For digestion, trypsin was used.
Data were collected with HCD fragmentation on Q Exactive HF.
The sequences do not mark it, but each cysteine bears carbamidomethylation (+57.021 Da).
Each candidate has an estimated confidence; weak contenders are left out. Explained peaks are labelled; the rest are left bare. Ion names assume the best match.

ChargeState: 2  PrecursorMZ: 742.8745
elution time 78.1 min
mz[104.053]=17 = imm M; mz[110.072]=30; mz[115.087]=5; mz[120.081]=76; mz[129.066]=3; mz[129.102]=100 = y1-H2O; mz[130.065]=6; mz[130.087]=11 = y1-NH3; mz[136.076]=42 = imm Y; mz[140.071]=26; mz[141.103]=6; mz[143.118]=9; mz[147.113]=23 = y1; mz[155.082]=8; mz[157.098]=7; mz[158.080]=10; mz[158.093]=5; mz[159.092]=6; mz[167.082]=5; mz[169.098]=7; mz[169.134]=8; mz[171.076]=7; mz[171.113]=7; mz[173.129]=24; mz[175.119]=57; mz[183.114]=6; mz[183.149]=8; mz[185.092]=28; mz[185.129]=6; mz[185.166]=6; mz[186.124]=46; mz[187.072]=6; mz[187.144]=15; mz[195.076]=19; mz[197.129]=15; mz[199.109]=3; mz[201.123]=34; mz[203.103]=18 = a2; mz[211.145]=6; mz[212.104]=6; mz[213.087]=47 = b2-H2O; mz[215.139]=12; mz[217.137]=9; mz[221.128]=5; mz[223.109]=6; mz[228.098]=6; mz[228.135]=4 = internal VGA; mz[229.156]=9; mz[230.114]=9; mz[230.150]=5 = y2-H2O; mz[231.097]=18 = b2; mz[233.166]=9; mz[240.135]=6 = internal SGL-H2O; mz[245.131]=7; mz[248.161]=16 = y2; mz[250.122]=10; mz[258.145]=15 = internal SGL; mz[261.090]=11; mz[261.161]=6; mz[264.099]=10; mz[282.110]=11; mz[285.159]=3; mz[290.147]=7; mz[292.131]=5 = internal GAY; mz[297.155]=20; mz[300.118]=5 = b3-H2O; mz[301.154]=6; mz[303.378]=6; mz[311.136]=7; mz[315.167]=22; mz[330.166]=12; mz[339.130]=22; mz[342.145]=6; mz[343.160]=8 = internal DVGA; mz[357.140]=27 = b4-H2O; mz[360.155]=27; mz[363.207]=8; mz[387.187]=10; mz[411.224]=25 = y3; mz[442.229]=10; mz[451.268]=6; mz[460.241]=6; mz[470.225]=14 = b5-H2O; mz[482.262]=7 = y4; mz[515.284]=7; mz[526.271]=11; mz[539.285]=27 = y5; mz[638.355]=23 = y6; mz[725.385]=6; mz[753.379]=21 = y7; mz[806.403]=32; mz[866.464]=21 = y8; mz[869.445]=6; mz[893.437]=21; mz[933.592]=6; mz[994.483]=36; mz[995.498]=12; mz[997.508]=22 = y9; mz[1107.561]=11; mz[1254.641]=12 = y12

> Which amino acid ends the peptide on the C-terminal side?
Lysine, written K.

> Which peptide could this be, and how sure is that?
ETSGLMLDVGAYTK - 0.99

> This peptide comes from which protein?
Phospholysine phosphohistidine inorganic pyrophosphate phosphatase (LHPP, A0ABI7WQA4), residues 161 to 174.